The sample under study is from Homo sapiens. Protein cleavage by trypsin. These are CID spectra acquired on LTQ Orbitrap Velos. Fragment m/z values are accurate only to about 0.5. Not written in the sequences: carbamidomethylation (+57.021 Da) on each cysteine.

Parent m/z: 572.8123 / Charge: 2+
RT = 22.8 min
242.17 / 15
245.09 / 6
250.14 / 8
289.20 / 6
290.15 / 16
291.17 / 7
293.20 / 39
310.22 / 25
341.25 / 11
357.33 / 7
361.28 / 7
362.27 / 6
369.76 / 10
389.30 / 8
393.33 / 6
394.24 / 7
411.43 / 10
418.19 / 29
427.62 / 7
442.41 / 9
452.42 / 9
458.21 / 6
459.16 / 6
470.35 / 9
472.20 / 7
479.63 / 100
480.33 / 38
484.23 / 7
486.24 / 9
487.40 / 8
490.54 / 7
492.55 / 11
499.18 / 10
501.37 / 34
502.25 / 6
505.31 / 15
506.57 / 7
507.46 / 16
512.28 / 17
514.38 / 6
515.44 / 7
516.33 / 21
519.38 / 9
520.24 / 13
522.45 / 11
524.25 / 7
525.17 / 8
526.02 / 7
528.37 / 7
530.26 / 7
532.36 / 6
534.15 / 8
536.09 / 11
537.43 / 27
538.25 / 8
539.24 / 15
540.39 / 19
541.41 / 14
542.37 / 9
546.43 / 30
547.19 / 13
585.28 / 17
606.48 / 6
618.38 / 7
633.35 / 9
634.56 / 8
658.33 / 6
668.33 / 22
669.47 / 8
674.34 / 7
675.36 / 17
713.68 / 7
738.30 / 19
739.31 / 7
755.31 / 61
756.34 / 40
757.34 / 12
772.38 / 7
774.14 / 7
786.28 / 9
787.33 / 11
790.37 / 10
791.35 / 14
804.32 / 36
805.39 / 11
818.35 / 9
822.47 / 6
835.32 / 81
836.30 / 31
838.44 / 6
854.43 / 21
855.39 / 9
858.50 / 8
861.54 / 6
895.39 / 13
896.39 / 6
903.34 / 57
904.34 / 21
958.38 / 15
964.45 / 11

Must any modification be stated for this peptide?
Yes. Modification entry: a heavy SILAC label on R2 and a heavy SILAC label on R9.

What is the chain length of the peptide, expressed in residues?
Residue count: 9.

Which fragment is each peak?
mz,ion
293.20,b2-NH3 or y2-NH3
310.22,y2 or b2
369.76,y6++
389.30,b3-H2O
394.24,y3-NH3
418.19,y7++ or b7++
486.24,b4-H2O
512.28,y4
633.35,b5
738.30,y6
739.31,y6 isotope
818.35,b7-NH3 or y7-NH3
835.32,y7
836.30,y7 isotope
964.45,b8

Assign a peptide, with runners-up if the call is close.
1) FR[Label:13C(6)]PPETTER[Label:13C(6)]: 0.99

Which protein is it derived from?
Importin-9 (IPO9, Q96P70), residues 96 to 104.

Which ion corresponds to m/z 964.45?
m/z 964.45 is labelled b8, which refers to the first 8 residues (FRPPETTE), charge 1+.